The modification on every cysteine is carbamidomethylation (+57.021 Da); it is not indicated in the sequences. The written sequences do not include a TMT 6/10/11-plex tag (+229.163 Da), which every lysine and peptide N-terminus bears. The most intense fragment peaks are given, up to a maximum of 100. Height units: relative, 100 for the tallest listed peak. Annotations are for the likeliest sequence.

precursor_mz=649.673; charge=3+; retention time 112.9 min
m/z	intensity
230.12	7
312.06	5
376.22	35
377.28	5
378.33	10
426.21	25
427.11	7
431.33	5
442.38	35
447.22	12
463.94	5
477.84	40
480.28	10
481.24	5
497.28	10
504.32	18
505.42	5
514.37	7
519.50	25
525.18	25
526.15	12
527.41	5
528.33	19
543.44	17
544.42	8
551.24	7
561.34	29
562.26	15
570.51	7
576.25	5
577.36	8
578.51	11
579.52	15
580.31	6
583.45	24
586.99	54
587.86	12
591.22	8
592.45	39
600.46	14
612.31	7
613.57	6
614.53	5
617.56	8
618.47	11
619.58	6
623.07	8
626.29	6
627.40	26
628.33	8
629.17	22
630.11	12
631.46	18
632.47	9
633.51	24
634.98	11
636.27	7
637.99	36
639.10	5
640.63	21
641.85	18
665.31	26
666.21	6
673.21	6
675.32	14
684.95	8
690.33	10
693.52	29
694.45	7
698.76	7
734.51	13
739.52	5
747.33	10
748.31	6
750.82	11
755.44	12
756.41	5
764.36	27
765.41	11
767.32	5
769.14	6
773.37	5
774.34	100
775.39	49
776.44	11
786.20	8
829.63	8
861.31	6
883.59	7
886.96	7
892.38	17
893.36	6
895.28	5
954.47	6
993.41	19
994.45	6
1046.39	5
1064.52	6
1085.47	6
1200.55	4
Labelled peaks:
* 378.33 = b4++
* 442.38 = b5++
* 477.84 = b6++
* 480.28 = y3+
* 497.28 = y8++
* 514.37 = b2+
* 519.50 = b7-H2O++
* 528.33 = b7++
* 551.24 = y4+
* 583.45 = b8-H2O++
* 592.45 = b8++
* 627.40 = b3+
* 628.33 = b3+ isotope
* 665.31 = y5+
* 666.21 = y5+ isotope
* 734.51 = b11++
* 747.33 = y6-NH3+
* 748.31 = y6-NH3+ isotope
* 755.44 = b4+
* 756.41 = b4+ isotope
* 764.36 = y6+
* 765.41 = y6+ isotope
* 829.63 = b12++
* 883.59 = b5+
* 886.96 = b13++
* 892.38 = y7+
* 893.36 = y7+ isotope
* 954.47 = b6+
* 993.41 = y8+
* 994.45 = y8+ isotope
* 1064.52 = y9+
Best candidate: HFLQQATQVNAW[Trp->Kynurenin]DR 0.90
Monoisotopic mass: 1945.9961 Da; From protein: Nuclear pore glycoprotein p62 (Nup62, Q63850); Residues: 354-367; Taxon: Mus musculus; Order not shown by the fragments: H1-F2

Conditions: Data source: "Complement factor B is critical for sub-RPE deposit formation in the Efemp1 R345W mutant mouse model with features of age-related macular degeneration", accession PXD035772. Organism of origin: Mus musculus. Enzyme used for proteolysis: trypsin. Fragmentation was carried out by CID, with Orbitrap Fusion Lumos as the instrument. Low-resolution MS/MS; allow 0.5 m/z on fragment masses.